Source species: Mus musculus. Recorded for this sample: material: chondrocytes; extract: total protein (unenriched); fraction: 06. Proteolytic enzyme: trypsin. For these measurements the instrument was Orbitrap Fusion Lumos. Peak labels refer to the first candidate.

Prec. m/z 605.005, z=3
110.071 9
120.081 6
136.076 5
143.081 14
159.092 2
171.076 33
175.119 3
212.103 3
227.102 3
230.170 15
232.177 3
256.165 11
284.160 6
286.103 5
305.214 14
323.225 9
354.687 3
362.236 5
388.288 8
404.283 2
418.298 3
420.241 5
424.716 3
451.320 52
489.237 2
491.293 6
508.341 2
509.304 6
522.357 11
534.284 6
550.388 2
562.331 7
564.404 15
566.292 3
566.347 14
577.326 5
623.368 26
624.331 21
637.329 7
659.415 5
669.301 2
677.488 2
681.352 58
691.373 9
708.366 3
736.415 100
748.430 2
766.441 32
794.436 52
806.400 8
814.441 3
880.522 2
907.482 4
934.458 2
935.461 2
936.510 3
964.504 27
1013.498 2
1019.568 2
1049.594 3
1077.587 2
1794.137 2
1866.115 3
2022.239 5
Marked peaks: y1 +K(tmtpro) (451.320) | y2 +D (566.347) | y3 +G (623.368) | y4 +P(ox) (736.415) | y7 +P(ox)GL (1019.568) | b1 +(tmtpro)-G (362.236) | b2 +F (509.304) | b3 +D (624.331) | b4 +G (681.352) | b5 +L (794.436) | b6 +P(ox) (907.482) | b7 +G (964.504) | b8 +L (1077.587) | b2-H2O (491.293) | a5 (766.441) | a7 (936.510) | a8 (1049.594) | P(ox)G-CO internal (143.081) | P(ox)G internal (171.076) | GLP(ox) internal (284.160) | P(ox)GD internal (286.103) | imm F (120.081) | tag ion (305.214)
Proposed peptide: (tmtpro)-GFDGLP(ox)GLP(ox)GDK(tmtpro)
Confidence: 90%
Elemental formula: C69[13C]14H131N15[15N]4O25; Monoisotopic mass: 1811.9915 Da; Share of listed intensity explained: 71%; Bond coverage: 11 of 11; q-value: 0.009; Protein: Collagen alpha-1(XI) chain (Col11a1, Q61245); Species: Mus musculus